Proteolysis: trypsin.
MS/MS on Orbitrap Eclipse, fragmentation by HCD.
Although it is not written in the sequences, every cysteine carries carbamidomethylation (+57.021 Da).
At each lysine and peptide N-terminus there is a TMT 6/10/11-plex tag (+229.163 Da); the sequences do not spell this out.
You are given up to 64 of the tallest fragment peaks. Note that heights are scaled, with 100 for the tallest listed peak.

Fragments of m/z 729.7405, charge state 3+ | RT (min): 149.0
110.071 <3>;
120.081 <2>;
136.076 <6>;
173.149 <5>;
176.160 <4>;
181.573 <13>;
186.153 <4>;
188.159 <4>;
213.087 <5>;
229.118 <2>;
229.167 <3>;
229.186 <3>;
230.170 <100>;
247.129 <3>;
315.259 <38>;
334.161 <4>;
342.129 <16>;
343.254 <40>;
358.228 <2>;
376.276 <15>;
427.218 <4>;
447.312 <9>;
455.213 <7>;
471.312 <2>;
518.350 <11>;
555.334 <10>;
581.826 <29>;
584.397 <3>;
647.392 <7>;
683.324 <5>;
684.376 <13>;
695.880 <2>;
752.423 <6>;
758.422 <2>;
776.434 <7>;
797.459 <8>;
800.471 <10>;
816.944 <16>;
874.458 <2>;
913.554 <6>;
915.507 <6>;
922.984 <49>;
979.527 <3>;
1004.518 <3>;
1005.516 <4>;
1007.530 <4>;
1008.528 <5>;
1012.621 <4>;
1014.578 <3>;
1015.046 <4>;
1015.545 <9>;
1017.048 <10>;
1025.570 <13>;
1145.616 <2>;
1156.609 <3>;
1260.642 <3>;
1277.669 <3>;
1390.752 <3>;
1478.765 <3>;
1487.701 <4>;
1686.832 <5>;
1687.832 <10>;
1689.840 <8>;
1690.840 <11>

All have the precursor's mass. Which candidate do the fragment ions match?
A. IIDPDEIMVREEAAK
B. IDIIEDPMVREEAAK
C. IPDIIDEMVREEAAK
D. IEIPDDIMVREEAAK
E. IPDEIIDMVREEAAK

Option E. How many b and y ions does each candidate match? 10 for A, 10 for B, 13 for C, 13 for D and 19 for E.

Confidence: firm, 99%
Annotation: int. PD (213.087) | int. ID (229.118) | intact tag (230.170) | a1 (315.259) | int. PDE (342.129) | b1 (343.254) | y1 (376.276) | y2 (447.312) | int. PDEI (455.213) | y3 (518.350) | b3 (555.334) | y8 2+ (581.826) | y4 (647.392) | int. PDEIID (683.324) | b4 (684.376) | y10 2+ (695.880) | y11 2+ (752.423) | y5-H2O (758.422) | y5 (776.434) | b5 (797.459) | y12 2+ (816.944) | y13 2+ (874.458) | y6-NH3 (915.507) | y14 2+ (922.984) | y7-NH3 (1014.578) | b7 (1025.570) | y8-NH3 (1145.616) | b8 (1156.609) | y9-NH3 (1260.642) | y9 (1277.669) | y10 (1390.752)